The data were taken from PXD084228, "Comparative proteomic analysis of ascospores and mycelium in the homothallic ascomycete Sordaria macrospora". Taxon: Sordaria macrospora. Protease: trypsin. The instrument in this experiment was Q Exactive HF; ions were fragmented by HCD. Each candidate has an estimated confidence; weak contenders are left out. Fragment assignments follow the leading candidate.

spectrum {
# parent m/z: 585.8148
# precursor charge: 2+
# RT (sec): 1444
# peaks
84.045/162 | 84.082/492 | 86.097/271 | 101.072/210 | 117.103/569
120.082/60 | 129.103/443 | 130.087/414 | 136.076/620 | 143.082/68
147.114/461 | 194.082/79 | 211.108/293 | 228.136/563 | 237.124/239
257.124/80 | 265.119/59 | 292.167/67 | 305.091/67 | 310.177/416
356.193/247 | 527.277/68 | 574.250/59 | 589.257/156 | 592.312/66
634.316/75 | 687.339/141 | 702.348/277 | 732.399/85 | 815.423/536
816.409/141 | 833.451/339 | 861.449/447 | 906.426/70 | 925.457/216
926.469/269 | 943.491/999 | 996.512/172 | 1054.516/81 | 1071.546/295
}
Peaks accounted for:
147.11 → y_1 +K
310.18 → y_2 +Y
589.26 → y_4 +QE[Cation:Na]
702.35 → y_5 +L
815.42 → y_6 +I
943.49 → y_7 +Q
1071.55 → y_8 +Q
228.14 → b_2 +VQ
356.19 → b_3 +Q
861.45 → b_7
129.10 → y_1-18
130.09 → y_1-17
292.17 → y_2-18
926.47 → y_7-17
1054.52 → y_8-17
527.28 → y_8-18^2
211.11 → b_2-17
833.45 → a_7
257.12 → internal-QQ
84.05 → Q-17 immonium
84.08 → K-17 immonium
86.10 → L/I immonium
101.07 → Q immonium
136.08 → Y immonium
Putative peptide: VQQILQEYK with a sodium ion in place of a proton (+21.982 Da); the site is not settled [0.90]